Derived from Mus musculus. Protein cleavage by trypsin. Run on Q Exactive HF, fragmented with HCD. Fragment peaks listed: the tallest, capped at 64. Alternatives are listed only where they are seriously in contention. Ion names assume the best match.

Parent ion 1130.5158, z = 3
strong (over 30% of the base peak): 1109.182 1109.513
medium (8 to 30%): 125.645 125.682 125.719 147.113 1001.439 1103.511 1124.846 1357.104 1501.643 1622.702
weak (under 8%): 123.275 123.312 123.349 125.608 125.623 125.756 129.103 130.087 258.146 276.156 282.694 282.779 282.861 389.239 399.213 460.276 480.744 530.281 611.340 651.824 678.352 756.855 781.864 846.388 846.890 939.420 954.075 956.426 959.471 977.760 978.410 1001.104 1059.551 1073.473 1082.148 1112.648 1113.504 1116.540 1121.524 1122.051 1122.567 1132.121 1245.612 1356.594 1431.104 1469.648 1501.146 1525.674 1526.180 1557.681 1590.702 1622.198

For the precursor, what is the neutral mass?
The m/z less the proton mass (1.00728), all multiplied by 3, is 3388.526 Da.

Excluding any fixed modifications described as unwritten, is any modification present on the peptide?
Yes, the peptide has oxidation on M24.

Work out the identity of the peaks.
y1-H2O at 129.103 | y1-NH3 at 130.087 | y1 at 147.113 | y2-H2O at 258.146 | y2 at 276.156 | y3 at 389.239 | b6++ at 399.213 | y4 at 460.276 | b7++ at 480.744 | b8++ at 530.281 | b5 at 611.340 | b11++ at 651.824 | y6 at 678.352 | y13++ at 756.855 | b13++ at 781.864 | b14++ at 846.388 | b14++ iso1 at 846.890 | b16++ at 939.420 | b8 at 1059.551 | p-CH4SO+++ at 1109.182 | p-CH4SO+++ iso1 at 1109.513 | p-NH3+++ at 1124.846 | b10 at 1245.612 | b23++ at 1356.594 | b23++ iso1 at 1357.104 | b26++ at 1501.146 | b26++ iso1 at 1501.643 | b27++ at 1557.681 | b28++ at 1622.198 | b28++ iso1 at 1622.702

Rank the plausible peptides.
RAFVHWYVGEGMEEGEFSEAREDM[Oxidation]AALEK
Confidence: very strong
Not ruled out: nothing close

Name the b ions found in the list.
b5, b6, b7, b8, b10, b11, b13, b14, b16, b23, b26, b27 and b28.